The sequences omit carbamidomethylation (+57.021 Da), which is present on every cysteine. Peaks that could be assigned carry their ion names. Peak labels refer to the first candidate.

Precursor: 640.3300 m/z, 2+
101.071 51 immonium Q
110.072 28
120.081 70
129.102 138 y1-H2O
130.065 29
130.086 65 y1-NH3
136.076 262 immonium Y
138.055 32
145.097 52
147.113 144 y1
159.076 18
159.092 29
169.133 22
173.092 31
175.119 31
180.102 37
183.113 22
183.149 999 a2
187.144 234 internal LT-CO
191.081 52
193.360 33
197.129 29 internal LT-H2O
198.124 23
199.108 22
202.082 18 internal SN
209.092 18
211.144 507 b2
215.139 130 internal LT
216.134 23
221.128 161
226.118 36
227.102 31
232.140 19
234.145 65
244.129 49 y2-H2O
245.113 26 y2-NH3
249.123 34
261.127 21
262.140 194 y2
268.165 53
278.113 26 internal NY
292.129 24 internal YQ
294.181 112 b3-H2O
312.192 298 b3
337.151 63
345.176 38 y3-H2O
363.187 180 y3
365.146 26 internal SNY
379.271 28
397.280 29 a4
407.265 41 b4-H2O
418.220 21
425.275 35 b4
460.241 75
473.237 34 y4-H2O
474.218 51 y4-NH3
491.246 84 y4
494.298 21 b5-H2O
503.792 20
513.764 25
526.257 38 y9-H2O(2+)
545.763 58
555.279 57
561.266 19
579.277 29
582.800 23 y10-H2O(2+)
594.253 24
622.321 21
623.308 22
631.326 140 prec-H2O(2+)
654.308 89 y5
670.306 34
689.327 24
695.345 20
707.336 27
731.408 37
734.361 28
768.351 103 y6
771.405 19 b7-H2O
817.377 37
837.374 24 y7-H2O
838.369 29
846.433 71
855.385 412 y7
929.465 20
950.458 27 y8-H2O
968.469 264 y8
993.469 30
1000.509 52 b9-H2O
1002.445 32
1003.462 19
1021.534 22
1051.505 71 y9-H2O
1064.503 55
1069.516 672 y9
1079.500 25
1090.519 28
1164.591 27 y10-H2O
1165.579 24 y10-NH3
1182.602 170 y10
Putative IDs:
1. PLTLSNYQTN(+0.98)K - 99%
Calculated mass: 1278.6456 Da
Bonds covered: 10 of 10
Organism: Homo sapiens
Order taken from the database: none

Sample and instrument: In terms of species, the sample is from Homo sapiens. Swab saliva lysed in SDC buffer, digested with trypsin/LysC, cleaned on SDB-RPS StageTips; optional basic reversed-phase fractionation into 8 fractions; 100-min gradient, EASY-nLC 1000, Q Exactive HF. The sample: material: saliva; clinical group: healthy; fraction: 2. Proteins were digested with trypsin. Fragmentation = HCD.